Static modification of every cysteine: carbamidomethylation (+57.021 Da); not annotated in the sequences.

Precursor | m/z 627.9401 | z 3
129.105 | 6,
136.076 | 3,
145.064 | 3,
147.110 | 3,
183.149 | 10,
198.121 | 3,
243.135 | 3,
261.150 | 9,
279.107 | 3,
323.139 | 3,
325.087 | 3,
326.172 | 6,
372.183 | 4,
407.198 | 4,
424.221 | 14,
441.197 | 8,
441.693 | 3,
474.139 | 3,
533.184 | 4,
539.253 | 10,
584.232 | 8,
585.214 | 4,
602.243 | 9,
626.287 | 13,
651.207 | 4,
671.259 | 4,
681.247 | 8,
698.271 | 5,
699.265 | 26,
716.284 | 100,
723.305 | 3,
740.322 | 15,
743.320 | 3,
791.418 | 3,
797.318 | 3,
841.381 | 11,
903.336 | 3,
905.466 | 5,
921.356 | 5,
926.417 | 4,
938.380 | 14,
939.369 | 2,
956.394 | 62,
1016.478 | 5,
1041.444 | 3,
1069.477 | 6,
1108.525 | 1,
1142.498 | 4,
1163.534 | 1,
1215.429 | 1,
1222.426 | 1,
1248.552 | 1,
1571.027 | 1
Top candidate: KNEDDNPIDTNSDYNK
Reliability: 0.99
Mods: none
Molecular formula: C76H116N22O34
Monoisotopic mass: 1880.8024 Da
Precursor error: -2.1 ppm
Matched intensity: 76%
Cleavages seen: 11 of 15
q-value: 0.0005
Precursor neutral mass: 1880.798 Da
Fragment ions: 716.284 [b(6)]; 956.394 [y(8)]; 699.265 [b(6)-17]; 740.322 [y(6)]; 424.221 [y(3)]; 938.380 [y(8)-18]; 626.287 [y(5)]; 841.381 [y(7)]; 539.253 [y(4)]; 602.243 [b(5)]; 584.232 [b(5)-18]; 1069.477 [y(9)]; 326.172 [internal PID]; 698.271 [b(6)-18]; 372.183 [b(3)]; 407.198 [y(3)-17]; 585.214 [b(5)-17]; 926.417 [b(8)]; 1142.498 [b(10)]; 136.076 [imm Y]; 147.110 [y(1)]; 723.305 [y(6)-17]; 1041.444 [b(9)]; 939.369 [y(8)-17]

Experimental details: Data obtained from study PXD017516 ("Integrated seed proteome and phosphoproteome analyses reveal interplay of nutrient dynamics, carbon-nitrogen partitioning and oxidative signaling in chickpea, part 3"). Derived from Cicer arietinum. Protease for the digest: trypsin. MS/MS acquired on TripleTOF 6600.